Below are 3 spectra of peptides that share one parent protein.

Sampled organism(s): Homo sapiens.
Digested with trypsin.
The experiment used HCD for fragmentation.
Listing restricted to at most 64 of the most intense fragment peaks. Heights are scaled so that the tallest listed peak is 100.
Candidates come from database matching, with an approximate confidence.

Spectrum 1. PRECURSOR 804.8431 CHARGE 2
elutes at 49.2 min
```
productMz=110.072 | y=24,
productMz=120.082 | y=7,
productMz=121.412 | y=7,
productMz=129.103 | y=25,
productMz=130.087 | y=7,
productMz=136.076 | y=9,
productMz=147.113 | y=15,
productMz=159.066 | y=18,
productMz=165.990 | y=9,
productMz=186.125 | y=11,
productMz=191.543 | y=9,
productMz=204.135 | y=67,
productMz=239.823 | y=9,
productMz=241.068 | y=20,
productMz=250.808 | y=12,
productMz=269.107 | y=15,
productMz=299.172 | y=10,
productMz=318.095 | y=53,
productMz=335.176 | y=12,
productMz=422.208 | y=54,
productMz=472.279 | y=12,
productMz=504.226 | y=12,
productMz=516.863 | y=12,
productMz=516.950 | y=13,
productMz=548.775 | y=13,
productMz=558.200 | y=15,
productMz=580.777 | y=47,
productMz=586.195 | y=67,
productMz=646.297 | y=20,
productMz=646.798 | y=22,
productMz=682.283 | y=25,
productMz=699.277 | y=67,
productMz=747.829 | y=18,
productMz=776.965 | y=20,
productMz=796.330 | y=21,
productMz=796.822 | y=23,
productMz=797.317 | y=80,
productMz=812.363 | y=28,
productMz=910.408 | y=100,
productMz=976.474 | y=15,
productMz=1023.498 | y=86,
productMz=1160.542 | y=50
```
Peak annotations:
* 147.113 = y1
* 204.135 = y2
* 335.176 = y3
* 422.208 = y4
* 682.283 = y6
* 797.317 = y7
* 910.408 = y8
* 1023.498 = y9
* 1160.542 = y10
* 580.777 = y10^2
* 646.297 = y11^2
* 318.095 = b3
* 586.195 = b5
* 699.277 = b6
* 812.363 = b7
* 129.103 = y1-18
* 130.087 = y1-17
* 186.125 = y2-18
* 558.200 = a5
* 796.330 = precursor-17^2
* 269.107 = int MH
* 110.072 = imm. H
* 646.798 = y11^2+i
Likeliest peptide: N(deam)SDMHLLDMESMGK
Conf.: very high, 99%

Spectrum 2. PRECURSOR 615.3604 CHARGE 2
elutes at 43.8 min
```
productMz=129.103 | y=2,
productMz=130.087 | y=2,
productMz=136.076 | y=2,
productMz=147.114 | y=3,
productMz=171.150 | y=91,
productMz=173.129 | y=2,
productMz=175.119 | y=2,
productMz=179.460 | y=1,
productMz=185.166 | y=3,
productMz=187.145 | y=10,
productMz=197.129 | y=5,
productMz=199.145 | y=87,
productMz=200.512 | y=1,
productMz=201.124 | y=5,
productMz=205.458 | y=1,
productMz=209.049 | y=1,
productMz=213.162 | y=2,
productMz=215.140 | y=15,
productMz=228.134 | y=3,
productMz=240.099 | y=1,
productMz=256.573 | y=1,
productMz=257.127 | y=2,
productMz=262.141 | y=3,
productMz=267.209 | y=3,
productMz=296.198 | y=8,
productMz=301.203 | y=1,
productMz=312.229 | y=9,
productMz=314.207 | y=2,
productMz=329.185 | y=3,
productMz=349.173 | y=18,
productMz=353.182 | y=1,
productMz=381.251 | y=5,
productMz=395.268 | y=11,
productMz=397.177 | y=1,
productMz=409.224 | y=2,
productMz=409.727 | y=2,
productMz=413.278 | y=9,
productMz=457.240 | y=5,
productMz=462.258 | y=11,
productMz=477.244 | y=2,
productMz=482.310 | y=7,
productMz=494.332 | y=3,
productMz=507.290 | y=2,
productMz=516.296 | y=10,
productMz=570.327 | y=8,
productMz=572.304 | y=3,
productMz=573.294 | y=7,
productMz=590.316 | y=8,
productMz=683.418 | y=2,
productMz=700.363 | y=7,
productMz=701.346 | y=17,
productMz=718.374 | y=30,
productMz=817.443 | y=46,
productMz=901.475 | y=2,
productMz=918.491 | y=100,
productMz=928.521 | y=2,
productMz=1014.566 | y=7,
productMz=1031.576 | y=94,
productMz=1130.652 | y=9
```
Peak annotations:
* 147.114 = y1
* 262.141 = y2
* 349.173 = y3
* 462.258 = y4
* 590.316 = y5
* 718.374 = y6
* 817.443 = y7
* 409.224 = y7^2
* 918.491 = y8
* 1031.576 = y9
* 516.296 = y9^2
* 1130.652 = y10
* 199.145 = b2
* 312.229 = b3
* 413.278 = b4
* 129.103 = y1-18
* 130.087 = y1-17
* 572.304 = y5-18
* 573.294 = y5-17
* 700.363 = y6-18
* 701.346 = y6-17
* 507.290 = y9-18^2
* 395.268 = b4-18
* 494.332 = b5-18
* 171.150 = a2
* 173.129 = int TV-28
* 185.166 = int VI-28
* 187.145 = int IT-28
* 197.129 = int IT-18
* 201.124 = int TV
* 213.162 = int VI
* 215.140 = int IT
* 228.134 = int VQ
* 257.127 = int QQ
* 296.198 = int VIT-18
* 314.207 = int VIT
* 329.185 = int TVQ
* 457.240 = int TVQQ
Likeliest peptide: VVITVQQLSN(deam)K
Conf.: very high, 99%

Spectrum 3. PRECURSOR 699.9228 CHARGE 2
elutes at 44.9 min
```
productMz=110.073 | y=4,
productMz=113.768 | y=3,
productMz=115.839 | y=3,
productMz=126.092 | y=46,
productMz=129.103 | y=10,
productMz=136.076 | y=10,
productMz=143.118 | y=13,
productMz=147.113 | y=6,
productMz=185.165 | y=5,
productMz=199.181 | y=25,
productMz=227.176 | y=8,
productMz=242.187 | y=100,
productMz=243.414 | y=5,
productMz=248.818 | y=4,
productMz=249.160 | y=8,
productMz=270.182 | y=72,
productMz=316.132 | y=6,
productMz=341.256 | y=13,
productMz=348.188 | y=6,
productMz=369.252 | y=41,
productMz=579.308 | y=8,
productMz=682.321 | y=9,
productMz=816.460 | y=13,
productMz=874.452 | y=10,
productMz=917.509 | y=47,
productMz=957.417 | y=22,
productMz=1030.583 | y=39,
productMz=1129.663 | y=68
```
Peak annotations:
* 147.113 = y1
* 348.188 = y3
* 816.460 = y7
* 917.509 = y8
* 1129.663 = y10
* 270.182 = b2
* 369.252 = b3
* 129.103 = y1-18
* 143.118 = a1
* 242.187 = a2
* 341.256 = a3
Likeliest peptide: (ac)-KVVITVQQLSNK
Conf.: high, 90%
Lower-ranked matches: K(ac)VVITVQQLSNK, very low, 5%
Same sequence; the site is what is uncertain.

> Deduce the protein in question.
Rab GTPase-activating protein 1-like (RABGAP1L, Q5R372).

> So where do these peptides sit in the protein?
KVVITVQQLSNK (312-323), VVITVQQLSNK (313-323), NSDMHLLDMESMGK (343-356).

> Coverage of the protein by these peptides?
26 of 815 residues covered (3%).